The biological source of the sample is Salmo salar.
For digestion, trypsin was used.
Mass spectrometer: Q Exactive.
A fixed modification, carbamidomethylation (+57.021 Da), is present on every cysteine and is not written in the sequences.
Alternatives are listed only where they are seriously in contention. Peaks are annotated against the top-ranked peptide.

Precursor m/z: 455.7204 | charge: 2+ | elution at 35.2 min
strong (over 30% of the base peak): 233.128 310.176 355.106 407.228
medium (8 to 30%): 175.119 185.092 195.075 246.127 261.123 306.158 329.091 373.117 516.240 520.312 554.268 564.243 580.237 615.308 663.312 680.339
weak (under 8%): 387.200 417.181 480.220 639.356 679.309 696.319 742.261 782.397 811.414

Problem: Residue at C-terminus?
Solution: The residue is lysine (K).

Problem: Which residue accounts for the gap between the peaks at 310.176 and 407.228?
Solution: Gap of 97.052 observed, consistent with residue mass 97.053 for proline (P).

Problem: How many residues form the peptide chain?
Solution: 7 residues in total.

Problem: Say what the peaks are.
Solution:
y2 +YK: 310.176
y3 +P: 407.228
y4 +L: 520.312
y5 +C: 680.339
y5-NH3: 663.312
b3-H2O: 373.117

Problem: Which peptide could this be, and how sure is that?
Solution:
#1 ETCLPYK - 95%

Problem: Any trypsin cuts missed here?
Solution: It has none.

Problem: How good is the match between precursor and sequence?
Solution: Taking 455.7206 as the calculated m/z, the error equals -0.4 ppm.